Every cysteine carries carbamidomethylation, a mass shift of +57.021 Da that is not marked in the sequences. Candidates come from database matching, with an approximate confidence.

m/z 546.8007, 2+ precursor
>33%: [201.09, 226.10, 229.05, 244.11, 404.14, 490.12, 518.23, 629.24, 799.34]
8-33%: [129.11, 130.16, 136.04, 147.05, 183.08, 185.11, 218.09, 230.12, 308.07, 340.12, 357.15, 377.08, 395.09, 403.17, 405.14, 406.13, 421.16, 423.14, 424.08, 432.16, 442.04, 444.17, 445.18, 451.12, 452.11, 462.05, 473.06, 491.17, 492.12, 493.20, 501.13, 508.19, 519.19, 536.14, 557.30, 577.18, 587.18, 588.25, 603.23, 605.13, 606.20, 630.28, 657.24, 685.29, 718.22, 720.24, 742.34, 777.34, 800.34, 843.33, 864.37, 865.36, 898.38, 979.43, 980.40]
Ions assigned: 147.05 (y1 +K), 244.11 (y2 +P), 357.15 (y3 +I), 444.17 (y4 +S), 557.30 (y5 +L), 720.24 (y6 +Y), 777.34 (y7 +G), 864.37 (y8 +S), 979.43 (y9 +D), 490.12 (y9 2+), 229.05 (b2 +ID), 536.14 (b5 +SGY), 226.10 (y2-H2O), 340.12 (y3-NH3), 518.23 (b5-H2O), 718.22 (b7-H2O), 201.09 (a2), 508.19 (a5), 136.04 (immonium Y), 519.19 (b5-H2O isotope), 865.36 (y8 isotope), 980.40 (y9 isotope)
Best match: IDSGYLSIPK, probability 99%
PTMs: none | Monoisotopic mass: 1091.5863 Da | Bond coverage: 9 of 9 | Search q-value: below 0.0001 | Organism: Trichodesmium erythraeum | Stretches of unproven order: none

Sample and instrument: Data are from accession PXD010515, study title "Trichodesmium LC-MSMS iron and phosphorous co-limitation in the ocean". The sample originates from Trichodesmium erythraeum IMS101. The sample: strain: IMS101. The digesting enzyme was trypsin. Data acquired on Orbitrap Fusion. The fragment scans are low resolution (about ±0.5 m/z).